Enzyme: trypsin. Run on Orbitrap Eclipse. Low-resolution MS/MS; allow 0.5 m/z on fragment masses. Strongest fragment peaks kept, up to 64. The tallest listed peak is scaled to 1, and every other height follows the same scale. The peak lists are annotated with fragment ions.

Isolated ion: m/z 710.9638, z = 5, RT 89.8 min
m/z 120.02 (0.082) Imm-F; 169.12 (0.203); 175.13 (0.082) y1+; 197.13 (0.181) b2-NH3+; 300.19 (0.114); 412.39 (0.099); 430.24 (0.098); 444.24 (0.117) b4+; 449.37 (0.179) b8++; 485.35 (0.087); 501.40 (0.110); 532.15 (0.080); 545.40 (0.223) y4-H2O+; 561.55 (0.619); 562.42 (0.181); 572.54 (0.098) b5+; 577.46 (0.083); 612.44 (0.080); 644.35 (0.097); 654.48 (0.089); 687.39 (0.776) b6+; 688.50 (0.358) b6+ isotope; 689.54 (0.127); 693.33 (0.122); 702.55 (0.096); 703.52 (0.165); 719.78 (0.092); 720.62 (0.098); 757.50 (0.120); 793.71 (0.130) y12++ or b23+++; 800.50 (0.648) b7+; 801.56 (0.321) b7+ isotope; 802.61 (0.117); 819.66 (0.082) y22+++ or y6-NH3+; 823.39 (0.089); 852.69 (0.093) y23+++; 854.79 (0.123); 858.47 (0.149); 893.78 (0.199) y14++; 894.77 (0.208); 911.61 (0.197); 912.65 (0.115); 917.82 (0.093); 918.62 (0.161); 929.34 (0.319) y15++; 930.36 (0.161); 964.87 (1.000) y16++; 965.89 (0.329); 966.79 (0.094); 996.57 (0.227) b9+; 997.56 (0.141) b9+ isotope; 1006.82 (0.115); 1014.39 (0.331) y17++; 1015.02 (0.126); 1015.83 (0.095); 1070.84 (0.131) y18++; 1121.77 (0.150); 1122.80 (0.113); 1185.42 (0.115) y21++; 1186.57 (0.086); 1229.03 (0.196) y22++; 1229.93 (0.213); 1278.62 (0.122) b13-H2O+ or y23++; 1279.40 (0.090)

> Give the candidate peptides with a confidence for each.
RGTEQDLPVVSGGDLVAAAEFHQLHSLC[+57.0215]FLQR
How sure: 0.99
Alternative assignments: -

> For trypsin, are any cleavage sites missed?
Missed sites: 1, after R1.

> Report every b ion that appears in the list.
b4, b5, b6, b7, b8 and b9.

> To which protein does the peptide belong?
Uncharacterized protein (TGME49_257300, S8GBP5), residues 171 to 202.